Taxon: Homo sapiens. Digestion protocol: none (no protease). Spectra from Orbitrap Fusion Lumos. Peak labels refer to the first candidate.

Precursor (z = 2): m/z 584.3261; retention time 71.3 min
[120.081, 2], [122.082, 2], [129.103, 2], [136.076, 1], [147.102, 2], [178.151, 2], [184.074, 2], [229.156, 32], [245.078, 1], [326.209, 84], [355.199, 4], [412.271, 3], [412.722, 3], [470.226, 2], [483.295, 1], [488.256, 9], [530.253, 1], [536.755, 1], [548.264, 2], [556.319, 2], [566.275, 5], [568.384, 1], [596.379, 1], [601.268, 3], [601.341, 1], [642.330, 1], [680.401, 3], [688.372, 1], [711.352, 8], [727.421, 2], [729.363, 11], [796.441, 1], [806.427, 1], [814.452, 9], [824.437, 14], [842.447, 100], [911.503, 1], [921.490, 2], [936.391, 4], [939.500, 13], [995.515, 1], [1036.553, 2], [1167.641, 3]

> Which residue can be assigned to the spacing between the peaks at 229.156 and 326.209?
gap=97.053; residue=proline (P); residue mass=97.053

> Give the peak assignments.
- 229.156: y2 +PL
- 326.209: y3 +P
- 680.401: y7
- 488.256: b4
- 642.330: b6 +PG
- 729.363: b7 +S
- 842.447: b8 +L
- 939.500: b9 +P
- 1036.553: b10 +P
- 711.352: b7-H2O
- 824.437: b8-H2O
- 412.722: b8-H2O 2+
- 921.490: b9-H2O
- 814.452: a8
- 911.503: a9
- 1167.641: precursor
- 355.199: internal-PGSL

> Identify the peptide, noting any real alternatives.
1. KLMDPGSLPPL	99%

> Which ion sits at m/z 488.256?
m/z 488.256 is labelled b4, which refers to the first 4 residues (KLMD), charge 1+.

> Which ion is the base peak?
The ion observed at m/z 842.447 is b8. It represents the first 8 residues (KLMDPGSL), charge 1+.

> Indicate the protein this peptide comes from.
ETS translocation variant 4 (ETV4, P43268), residues 38 to 48.

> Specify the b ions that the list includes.
b4, b6, b7, b8, b9 and b10.